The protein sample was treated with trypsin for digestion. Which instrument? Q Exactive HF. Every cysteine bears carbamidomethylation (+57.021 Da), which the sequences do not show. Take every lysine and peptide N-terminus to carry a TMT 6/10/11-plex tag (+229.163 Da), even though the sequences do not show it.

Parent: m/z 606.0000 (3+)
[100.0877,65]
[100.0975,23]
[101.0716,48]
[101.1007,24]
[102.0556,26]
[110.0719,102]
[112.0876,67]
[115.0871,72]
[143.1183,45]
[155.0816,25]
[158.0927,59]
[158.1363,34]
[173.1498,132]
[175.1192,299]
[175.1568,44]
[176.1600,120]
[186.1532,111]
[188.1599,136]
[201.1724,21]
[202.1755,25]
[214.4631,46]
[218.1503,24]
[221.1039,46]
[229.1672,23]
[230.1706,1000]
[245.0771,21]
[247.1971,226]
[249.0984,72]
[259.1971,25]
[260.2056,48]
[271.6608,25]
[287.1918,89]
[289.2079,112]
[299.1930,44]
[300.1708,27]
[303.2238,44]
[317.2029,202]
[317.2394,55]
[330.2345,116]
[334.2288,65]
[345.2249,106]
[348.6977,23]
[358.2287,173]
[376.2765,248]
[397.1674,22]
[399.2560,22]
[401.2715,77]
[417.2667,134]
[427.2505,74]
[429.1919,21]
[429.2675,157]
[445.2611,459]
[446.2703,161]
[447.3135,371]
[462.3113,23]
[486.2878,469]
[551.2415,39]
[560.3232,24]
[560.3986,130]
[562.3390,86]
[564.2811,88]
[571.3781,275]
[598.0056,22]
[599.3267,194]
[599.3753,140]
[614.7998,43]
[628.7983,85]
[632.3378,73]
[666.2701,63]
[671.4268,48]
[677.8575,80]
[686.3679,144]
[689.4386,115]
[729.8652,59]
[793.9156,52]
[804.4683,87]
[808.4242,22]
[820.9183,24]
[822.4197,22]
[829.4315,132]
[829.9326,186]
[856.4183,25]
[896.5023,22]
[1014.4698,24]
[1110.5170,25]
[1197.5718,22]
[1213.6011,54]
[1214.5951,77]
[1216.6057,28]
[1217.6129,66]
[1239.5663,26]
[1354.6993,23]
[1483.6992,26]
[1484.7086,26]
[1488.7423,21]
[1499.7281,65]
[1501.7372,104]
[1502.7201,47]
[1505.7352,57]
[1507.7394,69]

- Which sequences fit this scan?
  SQPGPCRDEIAK
P(correct): 99%

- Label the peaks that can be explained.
  - intact tag, 230.1706
- b2, 445.2611
- y2, 447.3135
- y1, 376.2765
- b1, 317.2029
- y10^2, 686.3679
- a2, 417.2667
- y3, 560.3986
- y4, 689.4386
- a1, 289.2079
- y4^2, 345.2249
- b8^2, 564.2811
- y5, 804.4683
- b9^2, 628.7983
- y10-NH3^2, 677.8575
- b2-H2O, 427.2505
- imm(R-NH3), 112.0876
- imm(Q), 101.0716
- y4-H2O, 671.4268
- b9-NH3, 1239.5663
- imm(E), 102.0556
- b8-NH3, 1110.5170
- b6, 856.4183
- y10-NH3, 1354.6993